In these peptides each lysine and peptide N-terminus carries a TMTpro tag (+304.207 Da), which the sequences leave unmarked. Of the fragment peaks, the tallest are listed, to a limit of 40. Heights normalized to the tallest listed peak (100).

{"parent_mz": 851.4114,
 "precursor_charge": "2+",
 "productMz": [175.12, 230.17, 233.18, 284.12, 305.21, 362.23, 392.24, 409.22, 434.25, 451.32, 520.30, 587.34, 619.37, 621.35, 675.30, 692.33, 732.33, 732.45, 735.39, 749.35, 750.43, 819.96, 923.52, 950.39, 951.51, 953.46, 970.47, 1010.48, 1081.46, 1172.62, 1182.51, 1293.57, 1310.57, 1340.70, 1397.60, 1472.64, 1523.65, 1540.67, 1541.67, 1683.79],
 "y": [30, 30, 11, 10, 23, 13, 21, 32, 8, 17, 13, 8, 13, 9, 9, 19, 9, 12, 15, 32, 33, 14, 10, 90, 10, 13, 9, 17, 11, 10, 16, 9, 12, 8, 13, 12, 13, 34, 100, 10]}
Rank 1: SQTNW[Dioxidation]GPGESFR
Confidence: 0.90
Competing matches: none
Monoisotopic mass: 1700.8079 Da | Precursor mass error: +0.2 ppm | Explained intensity: 49% | Cleavages seen: 8 of 11 | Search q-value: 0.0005 | From protein: Lamin-B2 (Lmnb2, P21619) | Species: Mus musculus | Neutral mass: 1700.808 Da
Peak assignments: 175.12 (y1+), 409.22 (y3+), 692.33 (y6+), 749.35 (y7+), 1081.46 (y9+), 1182.51 (y10+), 1310.57 (y11+), 392.24 (b1+), 520.30 (b2+), 621.35 (b3+), 735.39 (b4+), 953.46 (b5+), 1010.48 (b6+), 675.30 (y6-NH3+), 732.33 (y7-NH3+), 950.39 (y8-NH3+), 284.12 (int. PGE), 305.21 (tag ion)

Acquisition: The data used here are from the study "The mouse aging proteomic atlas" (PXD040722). The sample under study is from Mus musculus. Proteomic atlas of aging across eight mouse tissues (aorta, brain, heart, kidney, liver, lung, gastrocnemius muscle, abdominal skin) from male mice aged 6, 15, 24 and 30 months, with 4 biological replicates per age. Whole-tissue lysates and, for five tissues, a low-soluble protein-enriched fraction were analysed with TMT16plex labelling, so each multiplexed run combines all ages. The protease here was trypsin. Spectrometer: Orbitrap Fusion Lumos.